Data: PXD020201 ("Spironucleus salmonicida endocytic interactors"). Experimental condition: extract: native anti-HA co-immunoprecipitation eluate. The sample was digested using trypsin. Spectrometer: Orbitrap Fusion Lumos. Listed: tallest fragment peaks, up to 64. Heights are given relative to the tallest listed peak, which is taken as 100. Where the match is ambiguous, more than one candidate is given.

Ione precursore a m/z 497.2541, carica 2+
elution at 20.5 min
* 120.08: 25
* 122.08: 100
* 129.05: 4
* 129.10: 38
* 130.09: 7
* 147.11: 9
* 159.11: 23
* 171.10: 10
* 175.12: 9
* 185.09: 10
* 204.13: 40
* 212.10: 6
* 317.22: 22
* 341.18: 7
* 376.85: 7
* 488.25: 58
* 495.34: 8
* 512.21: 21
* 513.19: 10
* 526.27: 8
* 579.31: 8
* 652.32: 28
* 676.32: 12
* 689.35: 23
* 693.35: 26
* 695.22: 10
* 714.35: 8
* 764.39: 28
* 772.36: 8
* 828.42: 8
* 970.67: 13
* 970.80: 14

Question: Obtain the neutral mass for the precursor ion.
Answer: Take the m/z, subtract 1.00728, multiply what remains by 2, and you get 992.494 Da.

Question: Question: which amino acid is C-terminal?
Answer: K, lysine.

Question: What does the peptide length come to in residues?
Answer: Its length is 9 residues.

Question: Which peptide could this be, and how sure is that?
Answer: QTANDFLGK - almost certain, 99%

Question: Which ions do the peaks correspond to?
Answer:
m/z 147.11: y1
m/z 204.13: y2
m/z 317.22: y3
m/z 579.31: y5
m/z 693.35: y6
m/z 764.39: y7
m/z 129.10: y1-H2O
m/z 130.09: y1-NH3
m/z 676.32: y6-NH3
m/z 212.10: b2-H2O
m/z 512.21: b5-H2O
m/z 513.19: b5-NH3
m/z 772.36: b7-H2O
m/z 488.25: precursor-H2O 2+
m/z 120.08: imm. F

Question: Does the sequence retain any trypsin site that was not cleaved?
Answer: Zero.